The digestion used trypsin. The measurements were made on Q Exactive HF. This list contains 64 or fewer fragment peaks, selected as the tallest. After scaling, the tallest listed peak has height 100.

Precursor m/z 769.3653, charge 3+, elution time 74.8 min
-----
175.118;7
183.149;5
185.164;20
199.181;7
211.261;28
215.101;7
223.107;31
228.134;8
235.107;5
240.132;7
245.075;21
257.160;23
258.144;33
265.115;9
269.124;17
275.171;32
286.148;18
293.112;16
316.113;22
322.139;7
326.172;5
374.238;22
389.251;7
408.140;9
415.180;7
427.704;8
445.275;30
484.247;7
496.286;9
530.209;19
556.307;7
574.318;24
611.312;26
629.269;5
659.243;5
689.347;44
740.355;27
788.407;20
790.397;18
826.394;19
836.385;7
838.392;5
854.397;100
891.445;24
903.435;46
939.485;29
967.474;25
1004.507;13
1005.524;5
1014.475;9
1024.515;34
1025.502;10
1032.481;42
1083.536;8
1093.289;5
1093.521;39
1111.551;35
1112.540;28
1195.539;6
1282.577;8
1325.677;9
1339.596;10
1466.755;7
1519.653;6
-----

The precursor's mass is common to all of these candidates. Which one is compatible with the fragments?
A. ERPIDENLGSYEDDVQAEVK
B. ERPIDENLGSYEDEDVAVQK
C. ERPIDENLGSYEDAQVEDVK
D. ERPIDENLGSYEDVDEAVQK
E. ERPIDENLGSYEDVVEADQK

D; ERPIDENLGSYEDVDEAVQK. For the b and y ions, the match counts are 17 for A, 19 for B, 16 for C, 21 for D and 18 for E.

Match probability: 0.99
Peaks accounted for: {"y2 +QK": 275.171, "y3 +V": 374.238, "y4 +A": 445.275, "y5 +E": 574.318, "y6 +D": 689.347, "y7 +V": 788.407, "y8 +D": 903.435, "y9 +E": 1032.481, "y10 +Y": 1195.539, "y11 +S": 1282.577, "y12 +G": 1339.596, "b2 +ER": 286.148, "b4 +PI": 496.286, "b5 +D": 611.312, "b6 +E": 740.355, "b7 +N": 854.397, "b7^2": 427.704, "b8 +L": 967.474, "b8^2": 484.247, "b9 +G": 1024.515, "b10 +S": 1111.551, "y2-H2O": 257.160, "y2-NH3": 258.144, "y5-H2O": 556.307, "y9-H2O": 1014.475, "b2-NH3": 269.124, "b4-NH3^2": 240.132, "b7-H2O": 836.385, "b10-H2O": 1093.521, "a8": 939.485, "a10": 1083.536, "int DV": 215.101, "int NL": 228.134, "int DE": 245.075, "int YE-CO": 265.115, "int YE": 293.112, "int DEA": 316.113, "int PID": 326.172, "int YED": 408.140, "int VDEA": 415.180}